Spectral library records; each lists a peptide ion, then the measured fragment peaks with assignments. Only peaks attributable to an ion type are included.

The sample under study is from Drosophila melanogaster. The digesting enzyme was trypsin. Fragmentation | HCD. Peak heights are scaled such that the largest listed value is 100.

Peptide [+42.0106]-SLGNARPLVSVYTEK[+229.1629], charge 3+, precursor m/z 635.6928
136.08 / 100 <Imm-Y>
159.11 / 10 <internal-VS-CO>
172.07 / 4 <internal-GN>
183.15 / 5 <internal-PL-CO>
186.09 / 4 <internal-NA>
187.11 / 4 <internal-VS>
211.14 / 6 <internal-PL>
225.12 / 16 <b2-H2O>
230.17 / 23 <whole tag>
237.12 / 7 <internal-YT-CO>
243.13 / 4 <b2>
244.16 / 3 <y2-H2O 2+>
265.12 / 4 <internal-YT>
285.16 / 4 <internal-LGN>
300.16 / 6 <b3>
376.28 / 41 <y1>
399.21 / 3 <internal-GNAR>
485.24 / 5 <b5>
487.31 / 8 <y2-H2O>
505.32 / 39 <y2>
588.36 / 3 <y3-H2O>
606.37 / 53 <y3>
641.34 / 13 <b6>
751.42 / 5 <y4-H2O>
769.43 / 26 <y4>
823.48 / 12 <a8>
851.48 / 11 <b8>
922.55 / 11 <a9>
950.54 / 5 <b9>
1009.58 / 13 <a10>
1010.58 / 13 <a10 13C>
1019.57 / 17 <b10-H2O>
1020.57 / 19 <b10-H2O 13C>
1037.58 / 15 <b10>
1108.65 / 21 <a11>
1109.65 / 26 <a11 13C>
1136.64 / 4 <b11>
Chance of being right: 99%

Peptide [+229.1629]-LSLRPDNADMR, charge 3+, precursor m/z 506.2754
112.09 / 21 <Imm-R-NH3>
157.11 / 5 <y1-H2O>
158.09 / 25 <y1-NH3>
175.12 / 91 <y1>
230.17 / 41 <whole tag>
289.13 / 13 <y2-NH3>
306.16 / 100 <y2>
315.26 / 6 <a1>
343.25 / 13 <b1>
350.24 / 6 <b4 2+>
430.29 / 21 <b2>
456.28 / 18 <b6 2+>
513.30 / 9 <b7 2+>
543.37 / 6 <b3>
606.27 / 13 <y5>
606.33 / 36 <b9 2+>
682.45 / 12 <b4-NH3>
721.30 / 5 <y6>
818.35 / 17 <y7>
Chance of being right: 99%